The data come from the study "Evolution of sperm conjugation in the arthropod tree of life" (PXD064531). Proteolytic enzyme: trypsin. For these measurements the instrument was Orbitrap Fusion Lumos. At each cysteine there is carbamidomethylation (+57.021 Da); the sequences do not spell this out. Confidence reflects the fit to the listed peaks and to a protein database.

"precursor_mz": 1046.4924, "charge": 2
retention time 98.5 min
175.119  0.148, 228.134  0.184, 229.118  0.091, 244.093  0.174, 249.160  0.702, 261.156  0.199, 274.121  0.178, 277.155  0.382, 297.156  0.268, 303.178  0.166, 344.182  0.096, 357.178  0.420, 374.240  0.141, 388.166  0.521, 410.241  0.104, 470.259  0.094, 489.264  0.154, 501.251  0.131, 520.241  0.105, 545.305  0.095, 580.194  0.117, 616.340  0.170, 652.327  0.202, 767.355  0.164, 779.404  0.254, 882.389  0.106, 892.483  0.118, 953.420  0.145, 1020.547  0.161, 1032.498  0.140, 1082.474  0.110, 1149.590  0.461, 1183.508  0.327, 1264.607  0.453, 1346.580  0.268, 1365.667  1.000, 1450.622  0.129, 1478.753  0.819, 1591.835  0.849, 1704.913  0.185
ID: YILDQLYTEADDYDINK, very strong
Modifications: none | Elemental formula: C94H138N20O34 | Intensity explained: 33% | Observed mass: 2090.970 Da | Order not shown by the fragments: Y1-I2, L3-L6, N16-K17
Matched peaks:
175.119  0.148 ?, 228.134  0.184 ?, 229.118  0.091 ?, 244.093  0.174 ?, 249.160  0.702 a2, 261.156  0.199 y2, 274.121  0.178 ?, 277.155  0.382 b2, 297.156  0.268 ?, 303.178  0.166 ?, 344.182  0.096 ?, 357.178  0.420 int LDQ, 374.240  0.141 y3, 388.166  0.521 ?, 410.241  0.104 ?, 470.259  0.094 int ILDQ, 489.264  0.154 y4, 501.251  0.131 ?, 520.241  0.105 int DQLY, 545.305  0.095 ?, 580.194  0.117 ?, 616.340  0.170 ?, 652.327  0.202 y5, 767.355  0.164 y6, 779.404  0.254 ?, 882.389  0.106 y7, 892.483  0.118 ?, 953.420  0.145 y8, 1020.547  0.161 ?, 1032.498  0.140 ?, 1082.474  0.110 y9, 1149.590  0.461 ?, 1183.508  0.327 y10, 1264.607  0.453 ?, 1346.580  0.268 y11, 1365.667  1.000 ?, 1450.622  0.129 ?, 1478.753  0.819 ?, 1591.835  0.849 ?, 1704.913  0.185 ?
Further peaks fit a co-eluting peptide: LNCILLTDEQIYALEQR [z=2] - 175.12: y1 | 228.13: b2 | 303.18: y2 | 388.17: b3 | 501.25: b4 | 545.31: y4 | 616.34: y5 | 779.40: y6 | 892.48: y7 | 1020.55: y8 | 1149.59: y9 | 1365.67: y11 | 1478.75: y12 | 1591.84: y13 | 1704.91: y14